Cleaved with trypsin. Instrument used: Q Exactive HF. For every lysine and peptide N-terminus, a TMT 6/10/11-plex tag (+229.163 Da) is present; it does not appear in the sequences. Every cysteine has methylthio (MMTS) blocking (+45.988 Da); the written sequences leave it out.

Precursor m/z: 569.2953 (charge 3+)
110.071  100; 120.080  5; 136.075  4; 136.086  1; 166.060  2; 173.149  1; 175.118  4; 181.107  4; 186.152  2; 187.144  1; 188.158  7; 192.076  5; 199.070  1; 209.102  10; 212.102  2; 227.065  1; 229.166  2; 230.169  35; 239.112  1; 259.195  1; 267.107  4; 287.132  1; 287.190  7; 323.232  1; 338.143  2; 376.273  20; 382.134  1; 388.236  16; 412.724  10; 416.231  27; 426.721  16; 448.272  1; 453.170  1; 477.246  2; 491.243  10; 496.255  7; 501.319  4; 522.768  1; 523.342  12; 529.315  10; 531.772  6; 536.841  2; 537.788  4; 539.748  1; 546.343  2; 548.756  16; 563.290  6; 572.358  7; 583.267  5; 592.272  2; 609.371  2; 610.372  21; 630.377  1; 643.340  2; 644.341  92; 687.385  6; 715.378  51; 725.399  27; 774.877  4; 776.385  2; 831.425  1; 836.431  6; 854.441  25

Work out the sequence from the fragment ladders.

Precursor m/z = 569.2953, charge = 3+, neutral mass = 1704.864 Da.

y ions: C-terminus first, starting mass water plus a proton (19.018):
y1 376.273: +357.255 = K(+229.16)
y2 523.342: +147.069 = F
y3 610.372: +87.030 = S
y4 725.399: +115.027 = D
y5 854.441: +129.042 = E
Taking the last y ion from MH+ leaves 851.43 = a gap (residues unknown)

The b series goes from the N-terminus, and its starting value is a proton (1.007):
b1 287.190: +286.183 = G with the terminal +229.16
b2 416.231: +129.041 = E
b3 529.315: +113.084 = L/I
b4 644.341: +115.026 = D
b5 715.378: +71.037 = A

The complement of y 854.441 lies 137.06 from b 715.378: H

The match is GEIDAHEDSFK (calculated mass 1704.872 Da). Note that the steps do not separate L from I.

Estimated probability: 99%
Fragment assignments: 110.071 [imm H], 644.341 [b4], 715.378 [b5], 230.169 [tag ion], 416.231 [b2], 725.399 [y4], 854.441 [y5], 610.372 [y3], 376.273 [y1], 548.756 [b8^2+], 426.721 [b6^2+], 388.236 [a2], 523.342 [y2], 529.315 [b3], 209.102 [int(AH)], 491.243 [b7^2+], 496.255 [y6^2+], 287.190 [b1], 531.772 [y7^2+], 687.385 [a5], 563.290 [parent-H2O^3+], 836.431 [y5-H2O], 583.267 [b9-H2O^2+], 120.080 [imm F], 267.107 [int(HE)], 501.319 [a3], 181.107 [int(AH-CO)], 338.143 [int(AHE)], 592.272 [b9^2+], 539.748 [b8-H2O^2+], 522.768 [y7-H2O^2+], 259.195 [a1], 382.134 [int(HED)], 453.170 [int(DAHE)], 239.112 [int(HE-CO)]